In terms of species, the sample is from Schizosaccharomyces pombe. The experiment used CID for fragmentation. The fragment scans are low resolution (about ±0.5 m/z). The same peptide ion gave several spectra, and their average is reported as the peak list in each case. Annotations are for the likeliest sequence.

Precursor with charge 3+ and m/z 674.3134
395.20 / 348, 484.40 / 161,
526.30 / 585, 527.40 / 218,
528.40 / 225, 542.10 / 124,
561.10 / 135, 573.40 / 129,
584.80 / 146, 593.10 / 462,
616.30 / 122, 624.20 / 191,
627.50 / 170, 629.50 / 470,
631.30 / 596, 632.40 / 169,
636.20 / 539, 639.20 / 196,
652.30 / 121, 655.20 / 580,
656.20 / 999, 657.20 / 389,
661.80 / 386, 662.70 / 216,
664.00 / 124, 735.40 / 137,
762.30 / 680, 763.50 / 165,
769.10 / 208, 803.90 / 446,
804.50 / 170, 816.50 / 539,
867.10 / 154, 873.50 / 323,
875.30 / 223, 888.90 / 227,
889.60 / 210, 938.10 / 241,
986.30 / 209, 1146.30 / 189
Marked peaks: y4 (484.40), y5 +F (631.30), y6 +M (762.30), y7 +L (875.30), y10^2+ +FAC[Carbamidomethyl] (627.50), y12^2+ +TD (735.40), y13^2+ +H (803.90), y15^2+ +GL (888.90), y15^3+ (593.10), y16^3+ +E (636.20), b9 (986.30), b10 +C[Carbamidomethyl] (1146.30), b13^2+ +LMF (769.10), b16^2+ +SHL (938.10), y5 iso1 (632.40)
Best match: DEGLHTDFAC[Carbamidomethyl]LMFSHLK
Estimated probability: 99%
Share of listed intensity explained: 39%; Bond coverage: 11 of 16; Protein match: Ribonucleoside-diphosphate reductase small chain (suc22, P36603); Residues: 262-278